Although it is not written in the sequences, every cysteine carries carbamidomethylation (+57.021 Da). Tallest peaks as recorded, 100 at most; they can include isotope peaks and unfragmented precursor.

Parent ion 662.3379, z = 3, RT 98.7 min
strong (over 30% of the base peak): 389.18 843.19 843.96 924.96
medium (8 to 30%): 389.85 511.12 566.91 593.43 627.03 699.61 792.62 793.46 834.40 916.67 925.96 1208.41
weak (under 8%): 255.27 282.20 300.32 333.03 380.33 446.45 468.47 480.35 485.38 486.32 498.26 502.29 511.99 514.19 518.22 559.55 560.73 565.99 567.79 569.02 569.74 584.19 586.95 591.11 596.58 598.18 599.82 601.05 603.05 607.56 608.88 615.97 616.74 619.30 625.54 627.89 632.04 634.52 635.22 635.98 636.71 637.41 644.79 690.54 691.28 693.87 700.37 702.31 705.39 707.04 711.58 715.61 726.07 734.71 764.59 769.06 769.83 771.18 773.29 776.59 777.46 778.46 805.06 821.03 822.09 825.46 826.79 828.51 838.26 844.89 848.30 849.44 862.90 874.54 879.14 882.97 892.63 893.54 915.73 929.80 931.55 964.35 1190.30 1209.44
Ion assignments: y4 498.26, y6 777.46, y6++ 389.18, y8++ 511.12, y11++ 699.61, y13++ 792.62, y14++ 843.19, y15++ 924.96, b2 300.32, b6 702.31, b8 964.35, b10 1208.41, y14-H2O++ 834.40, y6 iso1 778.46, b10 iso1 1209.44
First choice: K[+8.0142]YTGEDFDEDLR[+10.0083]TVLR[+10.0083]
Reliability: 0.99
Mods: a heavy SILAC label on K1, a heavy SILAC label on R12 and a heavy SILAC label on R16 | Elemental formula: C67[13C]18H133N13[15N]10O30 | Calculated mass: 1983.9896 Da | Matched intensity: 43% | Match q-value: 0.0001 | Stretches of unproven order: G4-E5, F7-D8, E9-D10, L11-R12, T13-R16

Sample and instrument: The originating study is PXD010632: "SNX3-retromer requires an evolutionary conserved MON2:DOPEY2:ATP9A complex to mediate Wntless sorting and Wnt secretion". The sample analysed here came from Homo sapiens. The sample: strain: RPE-1; material: cell lysate; extract: GFP nanotrap immunoprecipitation; silac channels: GFP (light), GFP-SNX3 (medium), GFP-SNX12 (heavy). Cleavage enzyme: trypsin. These are CID spectra acquired on LTQ Orbitrap Velos. Fragment masses are of low resolution, good to about 0.5 m/z.